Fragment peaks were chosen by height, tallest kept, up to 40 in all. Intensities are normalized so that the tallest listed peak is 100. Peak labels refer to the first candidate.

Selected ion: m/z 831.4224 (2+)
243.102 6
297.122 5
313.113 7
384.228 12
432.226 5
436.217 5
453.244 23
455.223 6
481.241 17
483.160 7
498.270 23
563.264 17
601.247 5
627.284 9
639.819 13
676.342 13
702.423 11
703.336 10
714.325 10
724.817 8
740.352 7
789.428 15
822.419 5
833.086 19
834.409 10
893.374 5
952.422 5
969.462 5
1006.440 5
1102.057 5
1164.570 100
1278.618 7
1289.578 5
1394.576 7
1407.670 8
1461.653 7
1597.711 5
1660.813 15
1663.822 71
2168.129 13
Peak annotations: 432.226 [y3 +QER], 563.264 [y4 +M], 676.342 [y5 +I], 789.428 [y6 +L], 1164.570 [y9 +PDY], 1278.618 [y10 +N], 639.819 [y10(2+)], 384.228 [b4], 498.270 [b5 +N], 481.241 [b5-17], 969.462 [b9-17], 822.419 [prec-18(2+)]
Possible peptides:
#1 AIAQNPDYLIMQER: very likely, 90%
Molecular formula: C72H116N20O23S; Mass error: +3.6 ppm; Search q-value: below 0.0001; Measured neutral mass: 1660.830 Da; Residues whose order the peaks leave open: A1-Q4, P6-Y8, Q12-R14

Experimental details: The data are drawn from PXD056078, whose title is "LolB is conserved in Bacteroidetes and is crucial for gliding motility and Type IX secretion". The biological source of the sample is Flavobacterium johnsoniae. Cleavage enzyme: trypsin. Acquired on timsTOF Pro.